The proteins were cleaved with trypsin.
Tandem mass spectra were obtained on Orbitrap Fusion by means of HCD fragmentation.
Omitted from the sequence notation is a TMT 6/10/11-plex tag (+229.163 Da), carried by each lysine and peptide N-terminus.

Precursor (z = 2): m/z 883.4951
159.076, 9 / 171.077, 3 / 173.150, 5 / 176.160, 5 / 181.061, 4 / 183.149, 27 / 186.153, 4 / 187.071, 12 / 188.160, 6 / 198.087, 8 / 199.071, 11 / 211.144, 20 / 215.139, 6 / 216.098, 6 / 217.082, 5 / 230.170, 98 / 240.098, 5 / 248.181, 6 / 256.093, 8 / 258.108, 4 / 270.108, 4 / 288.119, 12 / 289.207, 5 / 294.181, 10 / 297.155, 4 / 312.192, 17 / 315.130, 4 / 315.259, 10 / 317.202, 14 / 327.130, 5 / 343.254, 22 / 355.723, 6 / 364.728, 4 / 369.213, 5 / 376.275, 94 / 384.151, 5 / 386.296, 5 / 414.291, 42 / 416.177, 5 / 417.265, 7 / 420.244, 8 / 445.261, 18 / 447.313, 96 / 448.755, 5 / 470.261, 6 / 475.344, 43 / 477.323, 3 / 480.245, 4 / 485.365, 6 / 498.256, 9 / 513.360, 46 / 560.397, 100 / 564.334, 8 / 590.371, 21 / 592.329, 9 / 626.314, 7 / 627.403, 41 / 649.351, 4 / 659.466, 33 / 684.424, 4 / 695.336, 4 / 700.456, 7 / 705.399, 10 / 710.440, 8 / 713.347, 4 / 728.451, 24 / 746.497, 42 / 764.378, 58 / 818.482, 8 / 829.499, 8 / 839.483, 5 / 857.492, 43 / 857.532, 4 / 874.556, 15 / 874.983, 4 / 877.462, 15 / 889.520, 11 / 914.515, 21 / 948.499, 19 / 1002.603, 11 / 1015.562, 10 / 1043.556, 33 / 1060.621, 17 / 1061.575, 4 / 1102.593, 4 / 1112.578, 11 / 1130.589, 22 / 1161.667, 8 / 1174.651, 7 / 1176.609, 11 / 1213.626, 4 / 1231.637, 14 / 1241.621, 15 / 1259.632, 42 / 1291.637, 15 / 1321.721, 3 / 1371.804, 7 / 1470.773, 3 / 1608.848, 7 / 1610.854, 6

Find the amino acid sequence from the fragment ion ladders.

Precursor (2+) at m/z 883.4951: neutral mass 1764.976 Da.

y ladder from the C-terminus, baseline water + proton = 19.018:
y1 376.275: +357.257 = K(+229.16)
y2 475.344: +99.069 = V
y3 590.371: +115.027 = D
y4 705.399: +115.028 = D
y5 818.482: +113.083 = L/I
y6 889.520: +71.038 = A
y7 1002.603: +113.083 = L/I
y9 1174.651: +172.048 = tentatively D + G, order unknown
y10 1321.721: +147.070 = F
Last y -> MH+ (whole peptide): 444.26 = tentatively N + T, or Q + S, after taking off the terminal +229.16, order unknown

The b-ion series, read from the N-terminus, with a start of 1.007 (one proton):
b1 317.202: +316.195 = S with the terminal +229.16
b2 445.261: +128.059 = Q
b3 592.329: +147.068 = F
b4 649.351: +57.022 = G
b5 764.378: +115.027 = D
b6 877.462: +113.084 = L/I
b7 948.499: +71.037 = A
b8 1061.575: +113.076 = L/I
b9 1176.609: +115.034 = D
b10 1291.637: +115.028 = D
Step from the final b ion to the whole peptide (MH+ - H2O): 456.34 = tentatively K(+229.16) + V, order unknown

The peptide in the match is SQFGDIAIDDVK, at 1764.966 Da by calculation. The masses do not tell L from I, so that choice is not read from the ladders.

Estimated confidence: fairly high
What each peak is:
230.170,intact tag
289.207,a1+
317.202,b1+
376.275,y1+
417.265,a2+
445.261,b2+
475.344,y2+
564.334,a3+
590.371,y3+
592.329,b3+
649.351,b4+
705.399,y4+
764.378,b5+
818.482,y5+
874.983,parent-NH3++
877.462,b6+
889.520,y6+
948.499,b7+
1002.603,y7+
1061.575,b8+
1174.651,y9+
1176.609,b9+
1291.637,b10+
1321.721,y10+